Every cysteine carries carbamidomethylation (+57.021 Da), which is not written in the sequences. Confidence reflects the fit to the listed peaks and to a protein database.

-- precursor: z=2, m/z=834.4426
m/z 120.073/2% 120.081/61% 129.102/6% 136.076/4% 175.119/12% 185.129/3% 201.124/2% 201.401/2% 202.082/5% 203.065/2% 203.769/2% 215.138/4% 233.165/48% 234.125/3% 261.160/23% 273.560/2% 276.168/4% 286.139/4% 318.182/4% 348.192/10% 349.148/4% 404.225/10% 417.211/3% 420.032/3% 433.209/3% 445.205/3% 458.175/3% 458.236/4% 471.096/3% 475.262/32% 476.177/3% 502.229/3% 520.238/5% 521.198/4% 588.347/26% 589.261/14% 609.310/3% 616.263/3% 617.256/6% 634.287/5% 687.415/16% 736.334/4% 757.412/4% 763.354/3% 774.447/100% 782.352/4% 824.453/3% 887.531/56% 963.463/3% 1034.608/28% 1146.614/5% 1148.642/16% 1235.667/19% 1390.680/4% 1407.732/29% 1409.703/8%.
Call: FLGDSNFISVIAQTR (almost certain, 99%)
Mass error: +1.7 ppm; Cleavages seen: 13 of 14; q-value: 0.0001; Order not fixed by the main ion series: F1-L2
Peak identities: immonium F at 120.081, y1 at 175.119, internal-IA at 185.129, internal-IS at 201.124, internal-SN at 202.082, internal-DS at 203.065, a2 at 233.165, b2 at 261.160, y2 at 276.168, internal-LGD at 286.139, b3 at 318.182, internal-FIS at 348.192, internal-SNF at 349.148, y3 at 404.225, b4 at 433.209, y4-NH3 at 458.236, y4 at 475.262, b5-H2O at 502.229, b5 at 520.238, y5 at 588.347, b6-NH3 at 617.256, b6 at 634.287, y6 at 687.415, y7 at 774.447, y8 at 887.531, b9-H2O at 963.463, y9 at 1034.608, y10 at 1148.642, y11 at 1235.667, y13 at 1407.732

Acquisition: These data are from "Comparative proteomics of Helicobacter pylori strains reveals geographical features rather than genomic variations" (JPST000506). Sample conditions: organism: Helicobacter pylori. The proteins underwent trypsin digestion.